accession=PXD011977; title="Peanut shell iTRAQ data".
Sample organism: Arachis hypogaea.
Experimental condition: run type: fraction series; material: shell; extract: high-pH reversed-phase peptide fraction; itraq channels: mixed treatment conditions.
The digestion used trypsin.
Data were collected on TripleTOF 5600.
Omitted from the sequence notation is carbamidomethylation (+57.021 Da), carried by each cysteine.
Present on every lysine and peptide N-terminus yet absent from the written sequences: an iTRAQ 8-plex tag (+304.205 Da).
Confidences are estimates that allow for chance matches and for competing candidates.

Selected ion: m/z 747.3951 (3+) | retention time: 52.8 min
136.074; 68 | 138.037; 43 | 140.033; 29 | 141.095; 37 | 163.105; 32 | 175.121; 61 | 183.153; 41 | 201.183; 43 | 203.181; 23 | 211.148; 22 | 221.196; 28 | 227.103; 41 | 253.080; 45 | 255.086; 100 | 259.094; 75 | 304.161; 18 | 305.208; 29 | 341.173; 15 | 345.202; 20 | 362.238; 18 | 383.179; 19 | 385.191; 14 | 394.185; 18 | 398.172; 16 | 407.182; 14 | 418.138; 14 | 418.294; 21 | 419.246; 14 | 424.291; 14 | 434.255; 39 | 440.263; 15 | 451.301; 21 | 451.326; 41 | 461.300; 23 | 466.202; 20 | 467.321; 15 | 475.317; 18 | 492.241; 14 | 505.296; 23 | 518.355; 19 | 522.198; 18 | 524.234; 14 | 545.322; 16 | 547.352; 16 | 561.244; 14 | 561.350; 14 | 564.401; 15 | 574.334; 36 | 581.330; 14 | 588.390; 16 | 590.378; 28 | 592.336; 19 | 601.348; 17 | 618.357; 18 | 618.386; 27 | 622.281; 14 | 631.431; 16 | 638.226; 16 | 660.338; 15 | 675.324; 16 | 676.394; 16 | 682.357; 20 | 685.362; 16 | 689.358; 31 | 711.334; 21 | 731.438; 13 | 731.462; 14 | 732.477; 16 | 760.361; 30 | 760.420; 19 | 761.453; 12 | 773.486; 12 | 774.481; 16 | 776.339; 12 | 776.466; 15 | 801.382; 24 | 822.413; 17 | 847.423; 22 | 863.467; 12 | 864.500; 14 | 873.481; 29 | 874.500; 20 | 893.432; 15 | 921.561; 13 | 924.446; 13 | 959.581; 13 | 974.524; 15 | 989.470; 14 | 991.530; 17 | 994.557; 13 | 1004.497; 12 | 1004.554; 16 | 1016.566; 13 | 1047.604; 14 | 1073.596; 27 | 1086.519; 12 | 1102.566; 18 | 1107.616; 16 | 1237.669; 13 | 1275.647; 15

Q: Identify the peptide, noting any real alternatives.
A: EALLLDNYMIADGLATGR
ID confidence: 99%

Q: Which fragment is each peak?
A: 136.074 is imm Y | 175.121 is y1 | 434.255 is b1 | 574.334 is y6 | 689.358 is y7 | 873.481 is y9 | 590.378 is a3 | 1073.596 is b7 | 618.386 is b3 | 505.296 is b2 | 731.462 is b4 | 959.581 is b6

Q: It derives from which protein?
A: DDT domain-containing protein (Ahy_B01g057061, A0A445B0A2), residues 390 to 407 (shared; other genes: 1).

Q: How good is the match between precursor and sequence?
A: The error is -8.5 ppm, given a calculated m/z of 747.4015.

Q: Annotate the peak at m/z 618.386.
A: m/z 618.386 corresponds to b3, i.e. the first 3 residues (EAL), charge 1+.